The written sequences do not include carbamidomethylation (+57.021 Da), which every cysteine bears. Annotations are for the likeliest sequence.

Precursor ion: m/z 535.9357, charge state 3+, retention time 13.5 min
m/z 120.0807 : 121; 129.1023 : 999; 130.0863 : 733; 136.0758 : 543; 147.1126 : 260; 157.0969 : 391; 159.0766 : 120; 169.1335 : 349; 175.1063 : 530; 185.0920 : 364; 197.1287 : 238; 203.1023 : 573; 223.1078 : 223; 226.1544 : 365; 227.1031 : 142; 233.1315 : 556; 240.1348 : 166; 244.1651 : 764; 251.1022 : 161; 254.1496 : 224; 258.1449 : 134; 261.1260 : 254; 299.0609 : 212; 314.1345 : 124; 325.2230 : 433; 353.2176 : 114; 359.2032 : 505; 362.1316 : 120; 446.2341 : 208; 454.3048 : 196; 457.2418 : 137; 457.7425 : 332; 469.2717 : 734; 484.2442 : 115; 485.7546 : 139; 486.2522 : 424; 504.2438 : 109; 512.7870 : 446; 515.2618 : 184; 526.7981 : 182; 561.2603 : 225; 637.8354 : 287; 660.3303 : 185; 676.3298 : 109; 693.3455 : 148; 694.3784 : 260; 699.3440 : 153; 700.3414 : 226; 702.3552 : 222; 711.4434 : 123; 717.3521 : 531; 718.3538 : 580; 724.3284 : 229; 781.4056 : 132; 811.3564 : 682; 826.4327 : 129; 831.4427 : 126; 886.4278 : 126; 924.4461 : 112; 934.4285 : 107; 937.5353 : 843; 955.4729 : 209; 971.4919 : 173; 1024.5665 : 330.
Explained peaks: 147.1126: y1 +K; 244.1651: y2 +P; 454.3048: y4 +PI; 711.4434: y6 +EK; 937.5353: y8 +PE; 469.2717: y8^2; 1024.5665: y9 +S; 512.7870: y9^2; 637.8354: y11^2 +SY; 702.3552: y12^2 +E; 203.1023: b2 +TT; 129.1023: y1-18; 130.0863: y1-17; 226.1544: y2-18; 693.3455: y12-18^2; 185.0920: b2-18; 314.1345: b3-18; 175.1063: a2; 694.3784: internal-PEEKPI; 136.0758: immonium Y
Peptide call: TTESYSPEEKPIPK (highly likely, 90%)
Elemental formula: C71H112N16O26
Precursor error: -5.0 ppm
Share of listed intensity explained: 46%
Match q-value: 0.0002

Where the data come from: Proteins were digested with trypsin. Dissociation method: HCD.